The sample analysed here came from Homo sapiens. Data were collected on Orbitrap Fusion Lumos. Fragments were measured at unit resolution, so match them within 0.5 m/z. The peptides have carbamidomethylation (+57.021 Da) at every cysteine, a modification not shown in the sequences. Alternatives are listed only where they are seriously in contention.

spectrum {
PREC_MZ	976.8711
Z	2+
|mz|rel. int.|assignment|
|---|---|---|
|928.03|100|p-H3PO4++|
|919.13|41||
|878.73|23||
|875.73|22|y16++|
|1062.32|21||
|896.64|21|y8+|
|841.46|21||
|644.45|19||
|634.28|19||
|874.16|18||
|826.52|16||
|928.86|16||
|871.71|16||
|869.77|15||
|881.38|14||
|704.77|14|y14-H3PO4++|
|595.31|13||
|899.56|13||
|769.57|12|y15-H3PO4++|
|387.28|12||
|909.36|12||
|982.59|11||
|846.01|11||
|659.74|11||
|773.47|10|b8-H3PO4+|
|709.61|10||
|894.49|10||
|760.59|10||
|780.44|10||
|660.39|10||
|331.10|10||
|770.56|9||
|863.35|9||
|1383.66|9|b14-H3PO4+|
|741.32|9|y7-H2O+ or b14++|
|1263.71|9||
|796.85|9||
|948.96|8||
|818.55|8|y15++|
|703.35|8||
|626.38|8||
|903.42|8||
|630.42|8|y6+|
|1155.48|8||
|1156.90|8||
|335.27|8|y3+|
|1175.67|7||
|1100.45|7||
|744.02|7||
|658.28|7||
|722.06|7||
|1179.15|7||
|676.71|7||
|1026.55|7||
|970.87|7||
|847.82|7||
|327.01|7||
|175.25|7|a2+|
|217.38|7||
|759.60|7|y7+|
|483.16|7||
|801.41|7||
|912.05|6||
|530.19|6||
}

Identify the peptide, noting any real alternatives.
MADEAGS[+79.9663]EADHEGTHSTK
Certainty: probable, 95%

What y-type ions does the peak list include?
y3, y6, y7, y8, y15 and y16.

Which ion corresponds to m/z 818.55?
Ion y15++ is the peak at m/z 818.55: the last 15 residues (EAGSEADHEGTHSTK), charge 2+.

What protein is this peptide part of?
Fibrinogen alpha chain (FGA, P02671), residues 603 to 620.